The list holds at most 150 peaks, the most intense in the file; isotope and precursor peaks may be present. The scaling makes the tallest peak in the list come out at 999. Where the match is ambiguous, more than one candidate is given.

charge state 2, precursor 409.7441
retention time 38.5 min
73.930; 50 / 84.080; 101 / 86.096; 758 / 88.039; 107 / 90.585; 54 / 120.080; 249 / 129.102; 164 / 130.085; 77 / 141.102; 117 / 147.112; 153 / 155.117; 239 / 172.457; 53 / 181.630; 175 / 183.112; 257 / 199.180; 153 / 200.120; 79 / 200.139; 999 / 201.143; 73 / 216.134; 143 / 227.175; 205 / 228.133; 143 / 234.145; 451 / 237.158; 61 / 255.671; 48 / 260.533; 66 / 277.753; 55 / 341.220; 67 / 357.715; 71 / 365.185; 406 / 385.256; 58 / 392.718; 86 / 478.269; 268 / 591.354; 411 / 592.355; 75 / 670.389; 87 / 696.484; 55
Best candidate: NILLMSK
How sure: very high, 99%
Modified residues: none
Calculated mass: 817.4732 Da
Precursor error: +0.6 ppm
Bond coverage: 5 of 6
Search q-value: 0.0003
Organism: Arabidopsis thaliana
Residues whose order the peaks leave open: N1-I2
Peaks accounted for:
mz,ion
84.08,immonium K-NH3
86.10,immonium L/I
129.10,y1-H2O
130.09,y1-NH3
147.11,y1
199.18,int(IL-CO)
200.14,a2
201.14,a2 isotope
216.13,y2-H2O
227.18,int(IL)
228.13,b2
234.15,y2
341.22,b3
365.19,y3
478.27,y4
591.35,y5
592.36,y5 isotope

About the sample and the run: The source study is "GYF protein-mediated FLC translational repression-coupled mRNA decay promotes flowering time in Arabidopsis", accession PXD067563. Sampled organism(s): Arabidopsis thaliana. Sample details: material: seedlings; time: 1 week old; genotype: gyf-1 complemented with pGYF1-GYF1-GFP; treatment: GFP-Trap pull-down; extract: GFP-Trap immunoprecipitate, on-bead digest. The sample was digested using trypsin. Peptides were fragmented with HCD and the spectra were recorded on Orbitrap Eclipse.